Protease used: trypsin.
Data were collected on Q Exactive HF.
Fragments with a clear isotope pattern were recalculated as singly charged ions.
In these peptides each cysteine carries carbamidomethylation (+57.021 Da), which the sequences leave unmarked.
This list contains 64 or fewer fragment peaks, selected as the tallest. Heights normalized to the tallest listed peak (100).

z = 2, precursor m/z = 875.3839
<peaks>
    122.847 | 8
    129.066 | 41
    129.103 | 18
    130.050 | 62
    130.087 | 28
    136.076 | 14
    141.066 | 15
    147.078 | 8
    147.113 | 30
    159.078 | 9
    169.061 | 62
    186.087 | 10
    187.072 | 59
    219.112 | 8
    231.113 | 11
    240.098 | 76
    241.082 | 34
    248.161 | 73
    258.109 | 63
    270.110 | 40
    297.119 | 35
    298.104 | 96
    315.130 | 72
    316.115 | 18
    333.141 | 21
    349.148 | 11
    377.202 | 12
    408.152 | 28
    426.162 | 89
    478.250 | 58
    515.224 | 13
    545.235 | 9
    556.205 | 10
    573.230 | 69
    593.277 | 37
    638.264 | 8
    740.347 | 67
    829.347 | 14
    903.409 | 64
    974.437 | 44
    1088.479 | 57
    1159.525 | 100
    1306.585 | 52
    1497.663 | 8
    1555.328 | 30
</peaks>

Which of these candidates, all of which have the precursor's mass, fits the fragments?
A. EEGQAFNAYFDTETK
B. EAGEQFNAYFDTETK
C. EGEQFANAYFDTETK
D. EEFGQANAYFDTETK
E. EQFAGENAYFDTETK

The answer is C.

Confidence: confident, 99%
Identified fragments:
129.103 → y1-H2O
130.087 → y1-NH3
136.076 → imm. Y
147.113 → y1
159.078 → a2
169.061 → b2-H2O
186.087 → internal AN
187.072 → b2
219.112 → internal FA
240.098 → internal EQ-H2O
248.161 → y2
258.109 → internal EQ
297.119 → internal GEQ-H2O
298.104 → b3-H2O
315.130 → internal GEQ
316.115 → b3
349.148 → internal NAY
377.202 → y3
426.162 → b4-H2O
478.250 → y4
573.230 → b5-H2O
593.277 → y5
740.347 → y6
829.347 → b8-H2O
903.409 → y7
974.437 → y8
1088.479 → y9
1159.525 → y10
1306.585 → y11